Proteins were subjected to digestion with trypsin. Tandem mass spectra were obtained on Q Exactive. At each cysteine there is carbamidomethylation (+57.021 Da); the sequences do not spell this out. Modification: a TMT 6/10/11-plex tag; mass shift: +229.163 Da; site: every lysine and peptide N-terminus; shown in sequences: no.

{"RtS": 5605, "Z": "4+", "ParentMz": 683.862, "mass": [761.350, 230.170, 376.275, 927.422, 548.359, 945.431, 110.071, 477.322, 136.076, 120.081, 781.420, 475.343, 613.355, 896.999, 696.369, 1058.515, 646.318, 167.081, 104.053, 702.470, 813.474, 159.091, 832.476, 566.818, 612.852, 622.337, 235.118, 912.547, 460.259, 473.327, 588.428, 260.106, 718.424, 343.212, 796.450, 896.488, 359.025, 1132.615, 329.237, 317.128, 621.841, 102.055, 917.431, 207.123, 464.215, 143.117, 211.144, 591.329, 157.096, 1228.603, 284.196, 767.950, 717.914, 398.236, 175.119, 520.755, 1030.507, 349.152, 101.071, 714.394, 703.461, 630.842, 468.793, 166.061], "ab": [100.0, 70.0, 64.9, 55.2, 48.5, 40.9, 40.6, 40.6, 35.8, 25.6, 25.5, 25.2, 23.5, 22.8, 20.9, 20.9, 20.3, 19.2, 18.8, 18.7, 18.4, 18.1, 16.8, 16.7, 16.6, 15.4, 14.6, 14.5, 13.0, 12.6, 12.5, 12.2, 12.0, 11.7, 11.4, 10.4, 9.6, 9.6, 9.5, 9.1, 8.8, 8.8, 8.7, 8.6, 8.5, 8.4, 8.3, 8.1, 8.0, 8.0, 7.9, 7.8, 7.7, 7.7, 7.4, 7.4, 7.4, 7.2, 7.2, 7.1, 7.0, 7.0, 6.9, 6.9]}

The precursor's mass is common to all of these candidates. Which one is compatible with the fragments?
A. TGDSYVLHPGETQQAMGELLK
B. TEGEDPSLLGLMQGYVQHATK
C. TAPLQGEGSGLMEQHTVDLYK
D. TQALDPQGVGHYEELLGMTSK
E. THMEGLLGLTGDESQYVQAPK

Selected: B, TEGEDPSLLGLMQGYVQHATK. Matching the b and y ions to the spectrum gives 1 for A, 16 for B, 1 for C, 1 for D and 3 for E.

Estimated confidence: 0.99
Ions assigned:
101.071 → immonium Q
102.055 → immonium E
104.053 → immonium M
110.071 → immonium H
136.076 → immonium Y
230.170 → tag ion
260.106 → int(MQ)
284.196 → int(LLG)
317.128 → int(MQG)
343.212 → y4²⁺
376.275 → y1
398.236 → y5-H2O²⁺
460.259 → b2
477.322 → y2
548.359 → y3
566.818 → y8²⁺
621.841 → y9-H2O²⁺
622.337 → y9-NH3²⁺
630.842 → y9²⁺
646.318 → b4
696.369 → y10²⁺
761.350 → b5
781.420 → y12²⁺
796.450 → y5-NH3
813.474 → y5
912.547 → y6
927.422 → b7-H2O
945.431 → b7
1058.515 → b8
1132.615 → y8